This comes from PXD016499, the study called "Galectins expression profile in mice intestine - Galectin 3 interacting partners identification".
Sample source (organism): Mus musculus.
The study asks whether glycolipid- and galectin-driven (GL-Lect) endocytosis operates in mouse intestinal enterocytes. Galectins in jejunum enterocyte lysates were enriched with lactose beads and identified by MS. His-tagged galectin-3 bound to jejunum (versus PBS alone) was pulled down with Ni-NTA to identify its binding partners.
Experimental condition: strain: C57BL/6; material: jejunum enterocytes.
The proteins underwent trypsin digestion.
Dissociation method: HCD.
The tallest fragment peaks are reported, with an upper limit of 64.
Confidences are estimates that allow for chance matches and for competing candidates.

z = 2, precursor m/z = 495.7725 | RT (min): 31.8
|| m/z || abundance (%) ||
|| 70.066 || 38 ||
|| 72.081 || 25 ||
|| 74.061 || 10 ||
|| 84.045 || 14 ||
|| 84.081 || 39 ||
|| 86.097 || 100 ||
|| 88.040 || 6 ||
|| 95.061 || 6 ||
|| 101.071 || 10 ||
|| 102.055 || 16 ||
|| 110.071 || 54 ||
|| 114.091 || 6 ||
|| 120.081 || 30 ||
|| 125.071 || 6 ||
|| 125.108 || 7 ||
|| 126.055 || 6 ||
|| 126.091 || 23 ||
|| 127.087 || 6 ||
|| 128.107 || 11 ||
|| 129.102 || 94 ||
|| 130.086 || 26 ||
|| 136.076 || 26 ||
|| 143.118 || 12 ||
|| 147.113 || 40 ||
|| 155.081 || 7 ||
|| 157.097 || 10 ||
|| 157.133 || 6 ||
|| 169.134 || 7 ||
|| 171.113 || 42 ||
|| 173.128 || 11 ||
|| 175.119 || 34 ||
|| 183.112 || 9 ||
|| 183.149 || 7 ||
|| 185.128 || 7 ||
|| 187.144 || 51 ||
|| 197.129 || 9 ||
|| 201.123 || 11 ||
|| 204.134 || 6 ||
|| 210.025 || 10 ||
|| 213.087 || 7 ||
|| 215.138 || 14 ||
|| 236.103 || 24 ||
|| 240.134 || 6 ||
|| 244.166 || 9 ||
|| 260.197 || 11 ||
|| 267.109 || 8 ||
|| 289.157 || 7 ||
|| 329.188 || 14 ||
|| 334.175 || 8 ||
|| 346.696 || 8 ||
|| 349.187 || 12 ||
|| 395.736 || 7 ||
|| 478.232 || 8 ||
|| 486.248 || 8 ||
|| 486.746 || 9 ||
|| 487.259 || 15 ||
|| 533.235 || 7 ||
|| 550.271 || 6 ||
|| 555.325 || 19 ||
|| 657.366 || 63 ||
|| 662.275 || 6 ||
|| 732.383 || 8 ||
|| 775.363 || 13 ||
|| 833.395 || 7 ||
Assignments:
m/z 175.119: y1
m/z 657.366: y6
m/z 329.188: y6^2
m/z 171.113: b1
m/z 334.175: b2
m/z 143.118: a1
m/z 487.259: parent-NH3^2
m/z 70.066: immonium P
m/z 84.081: immonium K-NH3
m/z 86.097: immonium L/I
m/z 136.076: immonium Y
Putative peptide: [Acetyl]-KYPSLANR (0.35)